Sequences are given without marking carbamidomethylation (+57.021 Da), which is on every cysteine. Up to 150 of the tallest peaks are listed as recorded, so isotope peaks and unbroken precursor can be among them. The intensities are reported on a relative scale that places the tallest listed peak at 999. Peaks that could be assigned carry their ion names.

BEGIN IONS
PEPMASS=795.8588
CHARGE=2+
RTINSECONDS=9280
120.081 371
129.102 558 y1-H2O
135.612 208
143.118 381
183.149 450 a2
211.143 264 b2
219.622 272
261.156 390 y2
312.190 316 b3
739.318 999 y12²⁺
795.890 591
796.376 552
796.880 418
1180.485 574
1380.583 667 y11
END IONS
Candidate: LPTVDEYMSYMNK (fairly high)
PTMs: none | Formula: C70H107N15O23S2 | Calculated mass: 1589.7106 Da | Error: -4.7 ppm | Bonds covered: 4 of 12 | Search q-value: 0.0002 | Observed mass: 1589.703 Da | Stretches of unproven order: V4-M11, N12-K13

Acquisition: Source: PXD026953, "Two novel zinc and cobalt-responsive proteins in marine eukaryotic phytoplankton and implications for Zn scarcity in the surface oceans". Experimental condition: organism: Thalassiosira pseudonana; strain: CCMP1335; material: whole cells; treatment: zinc added (no cobalt); time: log phase; medium: EDTA-buffered trace metal seawater medium. Enzyme used for proteolysis: trypsin. Instrument = Q Exactive.